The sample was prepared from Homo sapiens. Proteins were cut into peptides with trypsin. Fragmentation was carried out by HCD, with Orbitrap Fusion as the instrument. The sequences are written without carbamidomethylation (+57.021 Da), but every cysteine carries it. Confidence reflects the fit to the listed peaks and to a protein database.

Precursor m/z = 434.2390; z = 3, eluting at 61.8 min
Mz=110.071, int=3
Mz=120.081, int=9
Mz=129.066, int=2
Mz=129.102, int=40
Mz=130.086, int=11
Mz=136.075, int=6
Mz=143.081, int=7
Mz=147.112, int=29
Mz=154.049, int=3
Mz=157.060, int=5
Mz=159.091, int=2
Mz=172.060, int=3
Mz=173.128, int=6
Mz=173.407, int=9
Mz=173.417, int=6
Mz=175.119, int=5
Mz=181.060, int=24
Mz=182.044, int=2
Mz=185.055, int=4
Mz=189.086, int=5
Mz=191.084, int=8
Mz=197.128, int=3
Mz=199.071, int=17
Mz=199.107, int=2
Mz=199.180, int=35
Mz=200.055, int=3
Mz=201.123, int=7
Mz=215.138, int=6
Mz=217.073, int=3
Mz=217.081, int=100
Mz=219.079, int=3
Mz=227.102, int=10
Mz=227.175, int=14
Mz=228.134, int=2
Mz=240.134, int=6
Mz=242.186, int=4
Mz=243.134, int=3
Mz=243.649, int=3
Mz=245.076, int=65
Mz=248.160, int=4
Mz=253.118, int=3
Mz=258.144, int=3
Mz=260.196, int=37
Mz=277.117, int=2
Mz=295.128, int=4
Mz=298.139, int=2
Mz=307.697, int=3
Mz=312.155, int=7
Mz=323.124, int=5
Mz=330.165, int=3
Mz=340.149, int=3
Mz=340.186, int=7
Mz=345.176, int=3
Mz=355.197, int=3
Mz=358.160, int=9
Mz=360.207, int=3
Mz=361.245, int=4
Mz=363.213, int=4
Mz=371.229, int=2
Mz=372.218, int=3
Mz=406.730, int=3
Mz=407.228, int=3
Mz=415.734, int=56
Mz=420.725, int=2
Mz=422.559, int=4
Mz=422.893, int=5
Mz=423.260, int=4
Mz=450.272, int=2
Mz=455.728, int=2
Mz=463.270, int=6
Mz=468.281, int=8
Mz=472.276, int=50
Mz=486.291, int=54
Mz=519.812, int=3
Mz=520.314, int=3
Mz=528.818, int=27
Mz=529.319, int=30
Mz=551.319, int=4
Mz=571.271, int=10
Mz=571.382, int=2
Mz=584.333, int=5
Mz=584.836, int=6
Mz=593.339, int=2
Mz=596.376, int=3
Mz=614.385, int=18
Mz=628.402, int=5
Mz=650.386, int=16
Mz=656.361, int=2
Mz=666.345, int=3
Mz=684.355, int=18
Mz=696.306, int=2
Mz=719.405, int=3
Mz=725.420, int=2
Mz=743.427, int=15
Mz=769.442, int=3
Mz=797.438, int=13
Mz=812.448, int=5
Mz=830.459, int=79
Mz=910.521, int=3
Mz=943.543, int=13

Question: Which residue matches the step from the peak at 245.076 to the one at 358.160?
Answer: The distance between the peaks is 113.084, which fits the residue mass of leucine or isoleucine (L/I), 113.084.

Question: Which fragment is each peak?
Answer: {"y1-H2O": 129.102, "y1-NH3": 130.086, "y1": 147.112, "int(LS-CO)": 173.128, "int(PE-CO)": 199.107, "int(LL-CO)": 199.180, "int(LS)": 201.123, "int(EL-CO)": 215.138, "a2": 217.081, "int(PE)": 227.102, "int(LL)": 227.175, "int(EK-H2O)": 240.134, "y2-H2O": 242.186, "int(EL)": 243.134, "y4++": 243.649, "b2": 245.076, "int(EK)": 258.144, "y2": 260.196, "y5++": 307.697, "a3": 330.165, "b3-H2O": 340.149, "int(PEI)": 340.186, "int(SEK)": 345.176, "int(EKP)": 355.197, "b3": 358.160, "y6-H2O++": 363.213, "y3-H2O": 371.229, "y6++": 372.218, "y7-H2O++": 406.730, "y7-H2O++ isotope": 407.228, "y7++": 415.734, "y8-H2O++": 463.270, "y4-H2O": 468.281, "y8++": 472.276, "y4": 486.291, "y9-H2O++": 519.812, "y9-H2O++ isotope": 520.314, "y9++": 528.818, "y9++ isotope": 529.319, "y10-H2O++": 584.333, "y10-H2O++ isotope": 584.836, "y10++": 593.339, "y5-H2O": 596.376, "y5": 614.385, "y6-H2O": 725.420, "y6": 743.427, "y7-H2O": 812.448, "y7": 830.459, "y8": 943.543}

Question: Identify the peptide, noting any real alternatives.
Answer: DELLSEKPEIK, probability 99%

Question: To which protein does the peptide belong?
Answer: Nuclear factor 1 B-type (NFIB, O00712), residues 59 to 69.

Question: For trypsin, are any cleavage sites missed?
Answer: It has none.

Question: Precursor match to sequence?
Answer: Error +2.3 ppm vs. calculated m/z 434.2380.

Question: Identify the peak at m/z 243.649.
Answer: The peak at m/z 243.649 is assigned to y4++, which represents the last 4 residues (PEIK), charge 2+.